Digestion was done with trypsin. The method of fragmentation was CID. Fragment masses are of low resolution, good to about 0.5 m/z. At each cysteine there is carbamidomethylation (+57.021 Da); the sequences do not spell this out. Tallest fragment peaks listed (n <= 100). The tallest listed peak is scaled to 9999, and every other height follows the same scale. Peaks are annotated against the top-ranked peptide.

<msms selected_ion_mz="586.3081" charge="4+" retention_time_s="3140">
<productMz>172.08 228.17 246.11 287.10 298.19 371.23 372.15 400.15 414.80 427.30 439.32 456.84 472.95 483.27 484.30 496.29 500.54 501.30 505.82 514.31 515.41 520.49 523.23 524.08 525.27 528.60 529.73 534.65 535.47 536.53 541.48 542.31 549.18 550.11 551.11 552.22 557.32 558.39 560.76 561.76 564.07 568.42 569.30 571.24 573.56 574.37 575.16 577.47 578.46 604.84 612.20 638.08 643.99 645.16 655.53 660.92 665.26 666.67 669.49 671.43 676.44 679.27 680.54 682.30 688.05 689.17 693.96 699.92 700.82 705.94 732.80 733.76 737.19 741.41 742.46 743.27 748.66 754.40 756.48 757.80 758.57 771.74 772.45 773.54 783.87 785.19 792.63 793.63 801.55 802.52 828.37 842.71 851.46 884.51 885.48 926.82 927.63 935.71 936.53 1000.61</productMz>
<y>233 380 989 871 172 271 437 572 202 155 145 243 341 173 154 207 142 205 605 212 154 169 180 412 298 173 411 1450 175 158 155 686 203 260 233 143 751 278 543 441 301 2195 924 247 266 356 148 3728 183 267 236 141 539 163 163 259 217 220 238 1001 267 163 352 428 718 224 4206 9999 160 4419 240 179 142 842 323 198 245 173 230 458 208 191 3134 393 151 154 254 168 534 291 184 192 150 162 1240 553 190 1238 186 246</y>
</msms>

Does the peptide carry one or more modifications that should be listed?
No, nothing to report.

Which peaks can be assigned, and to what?
y2 (246.11), b5-NH3 (496.29), b15^3 (534.65), y5 (557.32), y5 iso1 (558.39), y16^3 (568.42), y13-H2O^2 (671.43), b20^3 (699.92), y20^3 (705.94), y7 (741.41), y7 iso1 (742.46), b7 (756.48), b15^2 (801.55)

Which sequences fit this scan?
{"VKADVQDLNHGTVHSPSPVDVK": "almost certain"}